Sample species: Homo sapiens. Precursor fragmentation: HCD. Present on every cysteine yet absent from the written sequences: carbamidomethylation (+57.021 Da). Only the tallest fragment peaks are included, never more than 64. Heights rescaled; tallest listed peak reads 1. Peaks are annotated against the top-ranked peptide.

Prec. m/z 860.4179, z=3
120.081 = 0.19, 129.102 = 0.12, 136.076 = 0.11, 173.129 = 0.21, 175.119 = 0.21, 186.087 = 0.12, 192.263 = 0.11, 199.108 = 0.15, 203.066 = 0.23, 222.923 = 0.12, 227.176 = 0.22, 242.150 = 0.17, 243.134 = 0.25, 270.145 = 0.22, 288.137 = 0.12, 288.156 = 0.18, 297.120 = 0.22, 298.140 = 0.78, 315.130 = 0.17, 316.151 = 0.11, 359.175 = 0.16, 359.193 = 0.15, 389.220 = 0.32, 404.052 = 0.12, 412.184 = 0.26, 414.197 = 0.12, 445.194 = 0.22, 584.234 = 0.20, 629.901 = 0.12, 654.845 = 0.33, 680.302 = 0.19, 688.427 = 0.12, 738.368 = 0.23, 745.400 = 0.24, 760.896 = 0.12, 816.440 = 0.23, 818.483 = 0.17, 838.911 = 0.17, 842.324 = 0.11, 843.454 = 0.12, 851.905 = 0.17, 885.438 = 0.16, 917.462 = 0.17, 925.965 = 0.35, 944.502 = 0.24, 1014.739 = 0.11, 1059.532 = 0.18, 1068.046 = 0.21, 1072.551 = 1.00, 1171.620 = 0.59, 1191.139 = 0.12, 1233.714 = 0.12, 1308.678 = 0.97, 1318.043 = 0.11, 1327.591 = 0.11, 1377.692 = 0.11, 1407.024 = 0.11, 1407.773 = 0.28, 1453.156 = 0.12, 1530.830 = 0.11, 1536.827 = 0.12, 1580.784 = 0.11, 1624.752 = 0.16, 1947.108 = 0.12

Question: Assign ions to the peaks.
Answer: y1 = 175.119; int AN = 186.087; b2 = 203.066; int QL = 242.150; int IE = 243.134; a3 = 288.156; int EAN-H2O = 297.120; b3-H2O = 298.140; int EAN = 315.130; b3 = 316.151; int EANV = 414.197; b4 = 445.194; y11 2+ = 654.845; y6 = 745.400; y7 = 816.440; y16-NH3 2+ = 917.462; y16 2+ = 925.965; y8 = 944.502; y19-NH3 2+ = 1059.532; y19 2+ = 1068.046; y9 = 1072.551; y10 = 1171.620; y11 = 1308.678; y12 = 1407.773

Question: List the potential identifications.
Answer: DSIEANVENAEVHVQQANQQLSR
Reliability: near certain
Other candidates: none

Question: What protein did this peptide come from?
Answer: Syntaxin-7 (STX7, O15400), residues 204 to 226.